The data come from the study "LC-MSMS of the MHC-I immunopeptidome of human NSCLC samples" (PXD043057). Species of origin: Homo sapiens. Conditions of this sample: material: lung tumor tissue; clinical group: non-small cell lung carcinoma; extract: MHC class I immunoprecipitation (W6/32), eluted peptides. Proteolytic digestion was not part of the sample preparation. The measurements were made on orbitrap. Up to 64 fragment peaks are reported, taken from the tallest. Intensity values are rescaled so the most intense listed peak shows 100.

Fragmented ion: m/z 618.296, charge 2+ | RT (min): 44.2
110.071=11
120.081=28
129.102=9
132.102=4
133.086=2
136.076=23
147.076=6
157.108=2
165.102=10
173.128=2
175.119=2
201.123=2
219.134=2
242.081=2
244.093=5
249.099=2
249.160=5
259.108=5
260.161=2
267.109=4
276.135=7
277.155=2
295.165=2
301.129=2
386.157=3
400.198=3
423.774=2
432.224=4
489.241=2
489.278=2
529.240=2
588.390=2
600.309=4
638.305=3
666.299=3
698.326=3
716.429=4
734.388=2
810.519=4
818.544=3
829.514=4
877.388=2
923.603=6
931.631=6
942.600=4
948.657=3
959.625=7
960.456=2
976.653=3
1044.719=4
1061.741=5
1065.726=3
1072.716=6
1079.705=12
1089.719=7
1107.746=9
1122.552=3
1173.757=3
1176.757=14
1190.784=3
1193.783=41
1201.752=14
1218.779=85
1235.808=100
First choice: FQYVHEHYL
How sure: very strong
Share of listed intensity explained: 17%
Bonds covered: 5 of 8
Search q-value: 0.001
Fragment annotation:
110.071=11 = Imm-H
120.081=28 = Imm-F
129.102=9 = ?
132.102=4 = y1
133.086=2 = ?
136.076=23 = Imm-Y
147.076=6 = ?
157.108=2 = ?
165.102=10 = ?
173.128=2 = ?
175.119=2 = ?
201.123=2 = ?
219.134=2 = ?
242.081=2 = ?
244.093=5 = ?
249.099=2 = ?
249.160=5 = ?
259.108=5 = b2-NH3
260.161=2 = ?
267.109=4 = ?
276.135=7 = b2
277.155=2 = y2-H2O
295.165=2 = y2
301.129=2 = ?
386.157=3 = ?
400.198=3 = ?
423.774=2 = ?
432.224=4 = y3
489.241=2 = ?
489.278=2 = ?
529.240=2 = ?
588.390=2 = ?
600.309=4 = ?
638.305=3 = ?
666.299=3 = ?
698.326=3 = y5
716.429=4 = ?
734.388=2 = ?
810.519=4 = ?
818.544=3 = ?
829.514=4 = ?
877.388=2 = ?
923.603=6 = ?
931.631=6 = ?
942.600=4 = ?
948.657=3 = ?
959.625=7 = ?
960.456=2 = y7
976.653=3 = ?
1044.719=4 = ?
1061.741=5 = ?
1065.726=3 = ?
1072.716=6 = ?
1079.705=12 = ?
1089.719=7 = ?
1107.746=9 = ?
1122.552=3 = ?
1173.757=3 = ?
1176.757=14 = ?
1190.784=3 = ?
1193.783=41 = ?
1201.752=14 = ?
1218.779=85 = ?
1235.808=100 = ?